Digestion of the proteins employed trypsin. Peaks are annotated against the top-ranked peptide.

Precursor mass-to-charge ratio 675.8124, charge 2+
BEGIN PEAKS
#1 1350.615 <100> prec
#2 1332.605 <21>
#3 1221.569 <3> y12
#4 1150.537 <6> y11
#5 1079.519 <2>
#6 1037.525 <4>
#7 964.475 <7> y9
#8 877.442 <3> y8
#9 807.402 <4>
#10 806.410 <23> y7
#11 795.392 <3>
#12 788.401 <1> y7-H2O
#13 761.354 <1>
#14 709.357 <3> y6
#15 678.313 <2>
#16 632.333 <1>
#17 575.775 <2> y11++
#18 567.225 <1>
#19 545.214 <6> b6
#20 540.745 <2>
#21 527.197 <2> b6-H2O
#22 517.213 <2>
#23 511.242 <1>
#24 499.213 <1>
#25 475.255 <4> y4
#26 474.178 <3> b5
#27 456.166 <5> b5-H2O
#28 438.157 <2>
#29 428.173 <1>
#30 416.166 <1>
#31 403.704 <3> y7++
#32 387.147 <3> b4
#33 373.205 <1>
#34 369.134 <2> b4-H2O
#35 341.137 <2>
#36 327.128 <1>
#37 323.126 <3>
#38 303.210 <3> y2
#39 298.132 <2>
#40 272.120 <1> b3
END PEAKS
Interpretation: EAADSAPSFGDRK
Probability: 0.99
PTMs: none
Elemental formula: C56H87N17O22
Precursor error: -8.1 ppm
Cleavages seen: 9 of 12
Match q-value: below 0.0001